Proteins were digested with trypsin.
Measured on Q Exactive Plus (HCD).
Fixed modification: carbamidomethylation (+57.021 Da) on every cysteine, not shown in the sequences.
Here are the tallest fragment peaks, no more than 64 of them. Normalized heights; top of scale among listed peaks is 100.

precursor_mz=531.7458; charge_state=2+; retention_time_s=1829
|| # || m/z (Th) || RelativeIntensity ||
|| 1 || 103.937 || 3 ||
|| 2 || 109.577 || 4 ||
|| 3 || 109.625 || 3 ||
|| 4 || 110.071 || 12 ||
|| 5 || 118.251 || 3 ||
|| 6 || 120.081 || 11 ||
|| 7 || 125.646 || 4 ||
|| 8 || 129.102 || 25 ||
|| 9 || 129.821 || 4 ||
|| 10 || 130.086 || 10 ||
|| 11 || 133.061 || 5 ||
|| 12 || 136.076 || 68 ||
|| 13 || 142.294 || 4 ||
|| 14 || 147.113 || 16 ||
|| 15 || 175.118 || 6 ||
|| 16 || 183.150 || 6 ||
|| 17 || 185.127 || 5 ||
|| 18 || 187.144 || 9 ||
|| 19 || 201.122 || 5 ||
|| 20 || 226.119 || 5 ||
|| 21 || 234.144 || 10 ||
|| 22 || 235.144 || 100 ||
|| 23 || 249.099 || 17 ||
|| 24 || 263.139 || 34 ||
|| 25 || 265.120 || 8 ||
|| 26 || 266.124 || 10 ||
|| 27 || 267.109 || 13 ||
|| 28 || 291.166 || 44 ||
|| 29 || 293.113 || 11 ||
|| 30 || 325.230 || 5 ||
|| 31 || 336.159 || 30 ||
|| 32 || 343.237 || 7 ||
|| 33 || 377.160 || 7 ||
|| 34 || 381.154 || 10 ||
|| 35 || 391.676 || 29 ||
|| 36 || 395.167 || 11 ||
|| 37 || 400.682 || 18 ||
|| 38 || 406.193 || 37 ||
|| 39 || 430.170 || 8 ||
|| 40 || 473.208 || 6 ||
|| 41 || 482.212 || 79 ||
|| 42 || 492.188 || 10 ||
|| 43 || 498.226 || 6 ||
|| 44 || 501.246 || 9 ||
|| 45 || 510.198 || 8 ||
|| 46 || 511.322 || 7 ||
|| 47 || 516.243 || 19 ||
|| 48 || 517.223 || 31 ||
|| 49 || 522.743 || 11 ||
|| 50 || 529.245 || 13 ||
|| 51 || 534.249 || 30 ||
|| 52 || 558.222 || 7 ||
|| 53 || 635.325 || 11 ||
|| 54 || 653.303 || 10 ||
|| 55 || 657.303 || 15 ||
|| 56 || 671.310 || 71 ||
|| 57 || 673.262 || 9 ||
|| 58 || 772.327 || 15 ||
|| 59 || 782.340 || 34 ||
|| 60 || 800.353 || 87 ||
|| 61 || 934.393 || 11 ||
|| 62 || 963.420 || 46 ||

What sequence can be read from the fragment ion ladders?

Precursor neutral mass is 1061.477 Da (m/z 531.7458, charge state 2+).

y series, C-terminal residue first, counted from water plus a proton (19.018):
y1 147.113: +128.095 = K
y2 234.144: +87.031 = S
y3 291.166: +57.022 = G
y4 406.193: +115.027 = D
y5 534.249: +128.056 = Q
y6 671.310: +137.061 = H
y7 800.353: +129.043 = E
y8 963.420: +163.067 = Y
From the final y ion to the full peptide (MH+): 99.06 = V

b fragments, read from the N-terminus, starting with one proton (1.007):
b2 263.139: +262.132 = tentatively V + Y, order unknown
b4 529.245: +266.106 = tentatively E + H, order unknown
b5 657.303: +128.058 = Q
b6 772.327: +115.024 = D
Last b -> MH+ - H2O (whole peptide): 272.15 = a stretch that the mass alone does not identify

With a calculated mass of 1061.478 Da, VYEHQDGSK is the matched peptide.

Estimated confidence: secure
Peak assignments: 110.071 -> immonium H, 129.102 -> y1-H2O, 130.086 -> y1-NH3, 136.076 -> immonium Y, 147.113 -> y1, 234.144 -> y2, 235.144 -> a2, 249.099 -> int(EH-H2O), 263.139 -> b2, 265.120 -> b4^2, 266.124 -> int(HQ), 267.109 -> int(EH), 291.166 -> y3, 293.113 -> int(YE), 336.159 -> y6^2, 377.160 -> int(EHQ-H2O), 381.154 -> int(HQD), 391.676 -> y7-H2O^2, 395.167 -> int(EHQ), 400.682 -> y7^2, 406.193 -> y4, 430.170 -> int(YEH), 473.208 -> y8-H2O^2, 482.212 -> y8^2, 501.246 -> a4, 510.198 -> int(EHQD), 516.243 -> y5-H2O, 517.223 -> y5-NH3, 522.743 -> precursor-H2O^2, 529.245 -> b4, 534.249 -> y5, 653.303 -> y6-H2O, 657.303 -> b5, 671.310 -> y6, 772.327 -> b6, 782.340 -> y7-H2O, 800.353 -> y7, 963.420 -> y8